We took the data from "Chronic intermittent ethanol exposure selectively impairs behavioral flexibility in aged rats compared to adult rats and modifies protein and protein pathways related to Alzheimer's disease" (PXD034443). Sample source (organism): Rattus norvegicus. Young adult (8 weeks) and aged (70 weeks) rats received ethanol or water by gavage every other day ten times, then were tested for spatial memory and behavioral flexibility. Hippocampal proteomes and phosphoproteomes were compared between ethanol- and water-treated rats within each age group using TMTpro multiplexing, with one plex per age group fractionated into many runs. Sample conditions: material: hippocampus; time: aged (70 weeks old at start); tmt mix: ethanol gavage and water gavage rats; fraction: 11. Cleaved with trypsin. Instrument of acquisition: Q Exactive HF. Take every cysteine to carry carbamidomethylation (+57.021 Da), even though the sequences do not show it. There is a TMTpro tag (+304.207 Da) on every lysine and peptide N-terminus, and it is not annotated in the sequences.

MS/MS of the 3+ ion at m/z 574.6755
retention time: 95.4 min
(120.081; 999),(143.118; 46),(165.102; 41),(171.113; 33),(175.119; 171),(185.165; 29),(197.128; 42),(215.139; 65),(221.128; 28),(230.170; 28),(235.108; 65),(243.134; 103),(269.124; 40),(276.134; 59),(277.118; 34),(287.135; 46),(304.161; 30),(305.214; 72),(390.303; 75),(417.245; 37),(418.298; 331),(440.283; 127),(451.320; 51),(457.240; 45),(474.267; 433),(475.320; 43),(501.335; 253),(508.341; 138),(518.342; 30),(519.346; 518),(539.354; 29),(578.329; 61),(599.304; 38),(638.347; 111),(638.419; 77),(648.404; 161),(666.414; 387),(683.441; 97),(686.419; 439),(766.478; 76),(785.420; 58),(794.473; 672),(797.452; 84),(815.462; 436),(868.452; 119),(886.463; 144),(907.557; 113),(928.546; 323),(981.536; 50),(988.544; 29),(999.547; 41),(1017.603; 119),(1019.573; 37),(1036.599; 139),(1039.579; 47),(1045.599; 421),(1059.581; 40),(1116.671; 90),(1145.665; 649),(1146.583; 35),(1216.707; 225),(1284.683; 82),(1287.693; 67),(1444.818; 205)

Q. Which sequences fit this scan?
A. ITFQLELVGLER
Certainty: 0.99
Lower-ranked matches: none

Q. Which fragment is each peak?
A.
175.119  y(1)
304.161  y(2)
417.245  y(3)
474.267  y(4)
686.419  y(6)
815.462  y(7)
928.546  y(8)
418.298  b(1)
519.346  b(2)
666.414  b(3)
794.473  b(4)
907.557  b(5)
1036.599  b(6)
287.135  y(2)-NH3
457.240  y(4)-NH3
797.452  y(7)-H2O
1039.579  y(9)-NH3
1287.693  y(11)-NH3
501.335  b(2)-H2O
648.404  b(3)-H2O
1019.573  b(6)-NH3
390.303  a(1)
638.419  a(3)
766.478  a(4)
143.118  internal GL-CO
171.113  internal GL
215.139  internal LE-CO
243.134  internal LE
276.134  internal FQ
120.081  F immonium
305.214  tag ion